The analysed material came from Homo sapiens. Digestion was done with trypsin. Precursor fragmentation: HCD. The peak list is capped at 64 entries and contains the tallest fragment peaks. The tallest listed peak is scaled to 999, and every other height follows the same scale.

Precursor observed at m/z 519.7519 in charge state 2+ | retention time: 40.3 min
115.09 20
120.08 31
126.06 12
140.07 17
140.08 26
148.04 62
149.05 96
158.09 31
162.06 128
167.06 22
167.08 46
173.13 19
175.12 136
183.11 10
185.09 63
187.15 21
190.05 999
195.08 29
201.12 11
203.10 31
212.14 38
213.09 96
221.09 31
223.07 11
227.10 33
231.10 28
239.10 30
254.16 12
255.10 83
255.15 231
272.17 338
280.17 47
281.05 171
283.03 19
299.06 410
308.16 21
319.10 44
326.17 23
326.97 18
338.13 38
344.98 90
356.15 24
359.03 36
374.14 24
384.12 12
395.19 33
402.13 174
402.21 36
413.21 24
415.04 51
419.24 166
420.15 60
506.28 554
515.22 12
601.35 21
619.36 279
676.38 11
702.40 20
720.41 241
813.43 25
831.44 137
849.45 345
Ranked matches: {"(ac)-M(ox)ETLSFPR": "almost certain"}
Modifications: acetylation on the N-terminus and oxidation on M1 | Molecular formula: C45H71N11O15S | Bonds covered: 7 of 7 | Source protein: Kinetochore protein Nuf2 (NUF2, Q9BZD4) | Position in protein: 1-8 | Taxon: Homo sapiens | Measured neutral mass: 1037.489 Da
Peak annotations: 175.12 (y1); 272.17 (y2); 419.24 (y3); 506.28 (y4); 619.36 (y5); 720.41 (y6); 849.45 (y7); 190.05 (b1); 319.10 (b2); 420.15 (b3); 158.09 (y1-NH3); 254.16 (y2-H2O); 255.15 (y2-NH3); 402.21 (y3-NH3); 601.35 (y5-H2O); 702.40 (y6-H2O); 831.44 (y7-H2O); 255.10 (b2-CH4SO); 356.15 (b3-CH4SO); 402.13 (b3-H2O); 515.22 (b4-H2O); 162.06 (a1); 173.13 (int LS-CO); 183.11 (int LS-H2O); 201.12 (int LS); 203.10 (int ET-CO); 213.09 (int ET-H2O); 231.10 (int ET); 120.08 (immonium F)